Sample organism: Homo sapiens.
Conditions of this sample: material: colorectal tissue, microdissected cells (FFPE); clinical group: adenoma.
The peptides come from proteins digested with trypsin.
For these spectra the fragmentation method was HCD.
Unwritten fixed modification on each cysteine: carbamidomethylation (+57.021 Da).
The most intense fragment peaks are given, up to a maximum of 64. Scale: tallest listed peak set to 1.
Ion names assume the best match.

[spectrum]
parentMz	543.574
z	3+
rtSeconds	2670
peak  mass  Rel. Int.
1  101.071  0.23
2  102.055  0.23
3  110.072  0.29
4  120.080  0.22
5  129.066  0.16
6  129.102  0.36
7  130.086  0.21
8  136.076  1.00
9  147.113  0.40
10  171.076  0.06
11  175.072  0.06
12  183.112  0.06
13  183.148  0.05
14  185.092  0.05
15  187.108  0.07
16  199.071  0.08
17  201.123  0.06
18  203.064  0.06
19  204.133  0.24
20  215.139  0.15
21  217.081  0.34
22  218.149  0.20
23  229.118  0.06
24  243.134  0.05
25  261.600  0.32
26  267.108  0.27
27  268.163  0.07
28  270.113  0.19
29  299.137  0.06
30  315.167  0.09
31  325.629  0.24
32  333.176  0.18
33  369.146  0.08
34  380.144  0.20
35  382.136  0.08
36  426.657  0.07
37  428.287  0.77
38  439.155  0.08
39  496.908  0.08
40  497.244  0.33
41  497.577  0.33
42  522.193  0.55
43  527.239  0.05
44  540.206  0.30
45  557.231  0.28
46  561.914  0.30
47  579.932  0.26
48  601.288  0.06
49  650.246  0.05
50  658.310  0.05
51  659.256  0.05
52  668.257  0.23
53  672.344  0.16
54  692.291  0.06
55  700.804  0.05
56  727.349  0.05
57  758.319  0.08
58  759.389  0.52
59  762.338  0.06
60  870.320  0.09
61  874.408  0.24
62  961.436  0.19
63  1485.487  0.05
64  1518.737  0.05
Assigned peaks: 147.113 = y1 +K; 218.149 = y2 +A; 428.287 = y4 +PL; 672.344 = y6 +ED; 759.389 = y7 +S; 874.408 = y8 +D; 961.436 = y9 +S; 267.108 = b2 +HE; 382.136 = b3 +D; 439.155 = b4 +G; 540.206 = b5 +T; 668.257 = b6 +Q; 870.320 = b8 +SD; 129.102 = y1-18; 130.086 = y1-17; 201.123 = y2-17; 522.193 = b5-18; 261.600 = b5-18^2; 650.246 = b6-18; 325.629 = b6-18^2; 369.146 = b7-18^2; 426.657 = b8-18^2; 175.072 = internal SD-28; 199.071 = internal SE-18; 203.064 = internal SD; 217.081 = internal SE; 101.071 = Q immonium; 102.055 = E immonium; 110.072 = H immonium
Top candidate: HEDGTQSDSEDPLAK, probability 99%
Modified residues: none
Formula: C65H101N19O30
Explained intensity: 57%
Cleavages seen: 11 of 14
Protein match: Centrosomal protein of 170 kDa protein B (CEP170B, Q9Y4F5)
Residues: 354-368
Neutral mass: 1627.700 Da
Order not fixed by the main ion series: H1-E2, E10-D11, P12-L13